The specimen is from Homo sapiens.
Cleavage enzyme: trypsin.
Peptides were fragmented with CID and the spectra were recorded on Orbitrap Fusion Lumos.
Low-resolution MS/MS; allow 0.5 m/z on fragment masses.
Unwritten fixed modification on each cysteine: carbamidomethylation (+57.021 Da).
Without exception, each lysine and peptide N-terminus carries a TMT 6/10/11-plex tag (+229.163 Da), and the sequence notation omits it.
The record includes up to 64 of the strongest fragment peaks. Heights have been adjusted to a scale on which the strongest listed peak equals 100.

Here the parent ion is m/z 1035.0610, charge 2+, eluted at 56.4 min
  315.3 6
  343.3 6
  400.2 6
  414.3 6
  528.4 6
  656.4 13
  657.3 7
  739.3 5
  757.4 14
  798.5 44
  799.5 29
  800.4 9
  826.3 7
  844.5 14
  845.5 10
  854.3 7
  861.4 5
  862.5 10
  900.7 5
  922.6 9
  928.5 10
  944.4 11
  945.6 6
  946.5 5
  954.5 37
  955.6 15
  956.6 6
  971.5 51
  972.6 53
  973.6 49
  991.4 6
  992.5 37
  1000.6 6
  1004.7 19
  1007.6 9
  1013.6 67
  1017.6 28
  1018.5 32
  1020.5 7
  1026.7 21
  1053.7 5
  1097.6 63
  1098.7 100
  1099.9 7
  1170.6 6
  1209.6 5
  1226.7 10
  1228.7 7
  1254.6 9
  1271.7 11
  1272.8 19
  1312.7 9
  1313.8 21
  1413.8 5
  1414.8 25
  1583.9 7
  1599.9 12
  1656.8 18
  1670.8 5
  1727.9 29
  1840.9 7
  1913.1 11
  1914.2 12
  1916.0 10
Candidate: LAGGQTSQPTTPLTSPQR (confident, 99%)
PTMs: only the fixed ones
Chemical formula: C85[13C]4H150N25[15N]O30
Theoretical neutral mass: 2068.1116 Da
Precursor error: -2.0 ppm
Matched intensity: 33%
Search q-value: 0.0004
Observed mass: 2068.107 Da
Order taken from the database: P12-S15, P16-R18
Peaks accounted for: 315.3 a1; 343.3 b1; 400.2 y3; 414.3 b2; 528.4 b4; 656.4 b5; 657.3 b5 isotope; 739.3 b6-H2O; 757.4 b6; 798.5 y7; 799.5 y7 isotope; 844.5 b7; 944.4 a8; 954.5 b8-H2O; 972.6 b8; 1000.6 y9; 1097.6 y10; 1170.6 b10; 1254.6 b11-NH3; 1271.7 b11; 1312.7 y12; 1413.8 y13